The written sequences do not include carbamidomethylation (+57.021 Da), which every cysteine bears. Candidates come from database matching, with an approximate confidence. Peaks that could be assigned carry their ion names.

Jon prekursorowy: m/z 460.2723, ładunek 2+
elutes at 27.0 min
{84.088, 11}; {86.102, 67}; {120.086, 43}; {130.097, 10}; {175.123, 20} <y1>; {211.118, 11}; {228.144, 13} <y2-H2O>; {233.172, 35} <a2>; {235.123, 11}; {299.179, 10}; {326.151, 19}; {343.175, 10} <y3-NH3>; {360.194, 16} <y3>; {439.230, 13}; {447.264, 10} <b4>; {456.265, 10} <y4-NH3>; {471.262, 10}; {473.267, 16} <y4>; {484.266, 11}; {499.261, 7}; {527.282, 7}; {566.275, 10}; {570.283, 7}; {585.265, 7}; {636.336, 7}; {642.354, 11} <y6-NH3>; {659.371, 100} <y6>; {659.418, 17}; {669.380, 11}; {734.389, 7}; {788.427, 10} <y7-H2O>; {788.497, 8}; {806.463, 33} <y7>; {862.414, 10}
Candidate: IFSVLNAR, probability 0.99
Modified residues: none | Elemental formula: C42H70N12O11 | Monoisotopic mass: 918.5287 Da | Precursor mass error: +1.5 ppm | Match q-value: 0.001

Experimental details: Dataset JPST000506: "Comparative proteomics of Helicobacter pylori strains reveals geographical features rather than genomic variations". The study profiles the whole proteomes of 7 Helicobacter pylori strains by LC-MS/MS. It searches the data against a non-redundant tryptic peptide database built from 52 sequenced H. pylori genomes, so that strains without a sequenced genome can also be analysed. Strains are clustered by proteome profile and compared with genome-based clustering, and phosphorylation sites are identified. Experimental condition: organism: Helicobacter pylori. Enzyme: trypsin.